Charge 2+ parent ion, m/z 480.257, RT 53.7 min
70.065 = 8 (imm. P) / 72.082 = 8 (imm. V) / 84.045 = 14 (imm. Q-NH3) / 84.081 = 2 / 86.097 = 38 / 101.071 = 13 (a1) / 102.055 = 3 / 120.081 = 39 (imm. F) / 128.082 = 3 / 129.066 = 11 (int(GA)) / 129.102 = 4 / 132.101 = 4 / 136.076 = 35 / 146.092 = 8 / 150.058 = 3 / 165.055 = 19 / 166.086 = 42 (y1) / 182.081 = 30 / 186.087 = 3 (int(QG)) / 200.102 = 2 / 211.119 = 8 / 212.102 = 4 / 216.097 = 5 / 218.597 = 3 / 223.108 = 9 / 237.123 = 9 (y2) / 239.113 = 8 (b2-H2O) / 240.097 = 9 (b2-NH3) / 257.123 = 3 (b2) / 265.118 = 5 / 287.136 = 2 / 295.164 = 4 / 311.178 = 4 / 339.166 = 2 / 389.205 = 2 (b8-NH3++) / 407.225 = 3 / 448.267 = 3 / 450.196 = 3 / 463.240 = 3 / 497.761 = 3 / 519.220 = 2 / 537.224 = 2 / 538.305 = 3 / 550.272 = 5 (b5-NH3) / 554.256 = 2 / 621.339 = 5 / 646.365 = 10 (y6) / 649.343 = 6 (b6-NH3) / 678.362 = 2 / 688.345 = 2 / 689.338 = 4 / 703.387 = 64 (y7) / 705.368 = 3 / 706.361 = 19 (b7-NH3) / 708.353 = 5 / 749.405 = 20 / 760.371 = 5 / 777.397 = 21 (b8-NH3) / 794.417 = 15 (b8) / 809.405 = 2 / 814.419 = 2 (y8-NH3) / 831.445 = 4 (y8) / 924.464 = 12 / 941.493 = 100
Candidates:
1. QQGPRVGAF [99%]
Monoisotopic mass: 958.4985 Da | Bond coverage: 5 of 8 | Species: Homo sapiens | Observed mass: 958.499 Da

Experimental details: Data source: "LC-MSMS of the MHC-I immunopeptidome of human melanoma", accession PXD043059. In terms of species, the sample is from Homo sapiens. Sample details: extract: MHC class I immunoprecipitated peptides. Digestion enzyme: none used. For these measurements the instrument was orbitrap.